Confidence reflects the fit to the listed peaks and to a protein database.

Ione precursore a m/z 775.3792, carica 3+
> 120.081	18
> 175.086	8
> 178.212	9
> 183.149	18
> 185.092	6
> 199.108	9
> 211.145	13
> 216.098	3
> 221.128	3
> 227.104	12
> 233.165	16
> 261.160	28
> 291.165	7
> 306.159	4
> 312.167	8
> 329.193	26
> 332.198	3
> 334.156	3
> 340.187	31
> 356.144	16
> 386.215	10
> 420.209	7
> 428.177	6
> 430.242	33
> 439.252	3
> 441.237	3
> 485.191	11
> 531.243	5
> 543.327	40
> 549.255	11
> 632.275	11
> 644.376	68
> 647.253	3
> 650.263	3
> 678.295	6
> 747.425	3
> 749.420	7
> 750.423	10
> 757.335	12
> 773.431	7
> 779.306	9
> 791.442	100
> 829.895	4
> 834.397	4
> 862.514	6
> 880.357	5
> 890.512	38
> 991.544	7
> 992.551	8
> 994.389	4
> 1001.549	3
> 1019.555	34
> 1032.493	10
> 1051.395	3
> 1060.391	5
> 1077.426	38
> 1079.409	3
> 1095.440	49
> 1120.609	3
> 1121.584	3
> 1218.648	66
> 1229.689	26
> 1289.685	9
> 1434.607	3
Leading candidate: DPNTGFM[Oxidation]TNTPLEVFTITPGR 0.99
Modifications: oxidation on M7 | Formula: C102H158N26O34S | Monoisotopic mass: 2323.1154 Da | Matched intensity: 66% | Backbone bonds with an ion: 14 of 20 | Observed mass: 2323.116 Da | Order not fixed by the main ion series: D1-T4, P11-L12, P19-R21
Peak assignments: y3 (329.193) | y4 (430.242) | y5 (543.327) | y6 (644.376) | y7 (791.442) | y8 (890.512) | y9 (1019.555) | y11 (1229.689) | y14(2+) (773.431) | b4 (428.177) | b5 (485.191) | b6 (632.275) | b7 (779.306) | b8 (880.357) | b9 (994.389) | b10 (1095.440) | b13 (1434.607) | y3-NH3 (312.167) | y9-H2O (1001.549) | b10-H2O (1077.426) | a2 (185.092) | internal PL-CO (183.149) | internal TP (199.108) | internal PL (211.145) | internal NT (216.098) | internal PLE (340.187) | internal TPLE (441.237) | imm F (120.081)

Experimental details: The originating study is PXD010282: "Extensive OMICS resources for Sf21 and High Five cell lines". Organisms in this study: Spodoptera frugiperda and Trichoplusia ni. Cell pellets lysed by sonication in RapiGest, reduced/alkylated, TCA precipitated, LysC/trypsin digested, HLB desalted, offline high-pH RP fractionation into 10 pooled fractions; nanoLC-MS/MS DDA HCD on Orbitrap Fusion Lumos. The sample: strain: High Five; material: cells; extract: tryptic peptides, high pH reversed-phase prefractionated; method: MaxQuant Andromeda peak list, HCD FTMS. Proteins were digested with trypsin. Note that fragments of known charge are reported as if singly charged.